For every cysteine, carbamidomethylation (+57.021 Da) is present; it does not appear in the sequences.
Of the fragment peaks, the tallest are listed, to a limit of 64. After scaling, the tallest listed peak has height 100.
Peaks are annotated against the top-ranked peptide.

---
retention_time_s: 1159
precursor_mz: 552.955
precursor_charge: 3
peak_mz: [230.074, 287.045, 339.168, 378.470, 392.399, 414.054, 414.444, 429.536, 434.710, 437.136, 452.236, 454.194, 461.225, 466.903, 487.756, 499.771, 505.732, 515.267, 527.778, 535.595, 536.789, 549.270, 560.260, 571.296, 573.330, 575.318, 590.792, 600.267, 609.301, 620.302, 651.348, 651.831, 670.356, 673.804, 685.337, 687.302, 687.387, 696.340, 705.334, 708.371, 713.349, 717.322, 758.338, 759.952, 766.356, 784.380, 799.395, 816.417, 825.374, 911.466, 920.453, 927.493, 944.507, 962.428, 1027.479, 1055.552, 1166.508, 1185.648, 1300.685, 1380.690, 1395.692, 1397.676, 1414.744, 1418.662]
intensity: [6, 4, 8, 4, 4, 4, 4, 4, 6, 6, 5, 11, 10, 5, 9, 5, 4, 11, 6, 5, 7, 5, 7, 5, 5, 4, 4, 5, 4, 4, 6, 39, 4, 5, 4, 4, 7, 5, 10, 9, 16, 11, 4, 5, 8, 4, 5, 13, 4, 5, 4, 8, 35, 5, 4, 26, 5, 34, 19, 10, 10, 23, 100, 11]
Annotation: 573.33 y5; 687.39 y6; 816.42 y7; 944.51 y8; 536.79 y9++; 1185.65 y10; 1300.69 y11; 1414.74 y12; 713.35 b6; 670.36 y6-NH3; 799.40 y7-NH3; 927.49 y8-NH3; 1055.55 y9-NH3; 527.78 y9-H2O++; 1397.68 y12-NH3; 339.17 b3-H2O; 454.19 b4-H2O; 590.79 b10-H2O++; 230.07 int(ND)
Potential peptides:
1) EINDLQKENNALQK: 99%
PTMs: none | Chemical formula: C69H117N21O26 | Share of listed intensity explained: 53% | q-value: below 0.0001 | Protein: Outer membrane protein, cobalt-zinc-cadmium efflux system (SAMN05444388_10747, A0A1M5QJG1) | Location: 184-197 | Organism: Flavobacterium johnsoniae

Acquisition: Sample organism: Flavobacterium johnsoniae. Digested with trypsin. Data were collected on timsTOF Pro.